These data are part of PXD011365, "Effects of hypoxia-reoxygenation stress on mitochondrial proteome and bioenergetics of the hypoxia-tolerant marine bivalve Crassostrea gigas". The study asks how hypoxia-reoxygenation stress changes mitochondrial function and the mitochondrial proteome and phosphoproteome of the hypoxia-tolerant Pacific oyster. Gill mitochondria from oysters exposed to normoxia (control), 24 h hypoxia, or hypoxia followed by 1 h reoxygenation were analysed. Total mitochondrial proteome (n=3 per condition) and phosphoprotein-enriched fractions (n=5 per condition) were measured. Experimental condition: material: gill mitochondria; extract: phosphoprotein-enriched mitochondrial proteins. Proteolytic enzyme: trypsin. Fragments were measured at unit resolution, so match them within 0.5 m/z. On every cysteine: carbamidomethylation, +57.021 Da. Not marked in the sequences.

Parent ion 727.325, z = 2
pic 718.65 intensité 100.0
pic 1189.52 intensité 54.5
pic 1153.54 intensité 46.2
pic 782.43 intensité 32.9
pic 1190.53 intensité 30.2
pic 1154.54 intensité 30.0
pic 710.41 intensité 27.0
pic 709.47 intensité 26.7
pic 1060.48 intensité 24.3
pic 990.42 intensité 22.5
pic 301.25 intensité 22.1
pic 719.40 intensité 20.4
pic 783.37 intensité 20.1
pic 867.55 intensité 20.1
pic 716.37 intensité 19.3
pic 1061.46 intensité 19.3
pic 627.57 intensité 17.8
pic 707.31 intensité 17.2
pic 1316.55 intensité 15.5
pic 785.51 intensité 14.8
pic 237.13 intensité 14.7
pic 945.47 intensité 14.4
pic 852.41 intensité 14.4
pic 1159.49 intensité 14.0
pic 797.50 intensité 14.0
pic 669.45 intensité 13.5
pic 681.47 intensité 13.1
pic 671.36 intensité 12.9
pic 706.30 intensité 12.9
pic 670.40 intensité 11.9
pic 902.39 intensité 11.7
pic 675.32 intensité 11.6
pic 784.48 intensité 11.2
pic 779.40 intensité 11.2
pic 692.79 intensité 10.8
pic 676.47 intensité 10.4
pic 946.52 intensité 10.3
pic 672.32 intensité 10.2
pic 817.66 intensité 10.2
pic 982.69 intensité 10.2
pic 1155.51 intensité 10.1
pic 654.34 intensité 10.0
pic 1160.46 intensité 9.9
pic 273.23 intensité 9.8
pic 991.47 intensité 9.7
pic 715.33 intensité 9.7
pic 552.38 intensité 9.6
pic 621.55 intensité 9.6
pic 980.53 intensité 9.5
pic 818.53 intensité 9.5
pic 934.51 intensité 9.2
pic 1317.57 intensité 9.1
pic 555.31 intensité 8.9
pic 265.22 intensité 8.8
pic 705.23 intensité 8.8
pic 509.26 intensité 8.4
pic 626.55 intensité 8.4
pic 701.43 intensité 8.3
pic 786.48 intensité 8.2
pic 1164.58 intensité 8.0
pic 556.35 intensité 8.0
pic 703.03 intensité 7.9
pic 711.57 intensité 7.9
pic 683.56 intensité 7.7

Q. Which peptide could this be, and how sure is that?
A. {"TYEDYTEYLEK": "99%"}

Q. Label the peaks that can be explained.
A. 552.38: y4 | 681.47: y5 +E | 782.43: y6 +T | 945.47: y7 +Y | 1060.48: y8 +D | 1189.52: y9 +E | 265.22: b2 +TY | 509.26: b4 +ED | 902.39: b7 +YTE | 654.34: b5-H2O | 237.13: a2 | 718.65: parent-H2O(2+) | 783.37: y6 13C | 946.52: y7 13C | 1061.46: y8 13C | 1190.53: y9 13C

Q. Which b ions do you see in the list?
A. b2, b4 and b7.

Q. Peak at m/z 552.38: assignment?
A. m/z 552.38 is labelled y4, which refers to the last 4 residues (YLEK), charge 1+.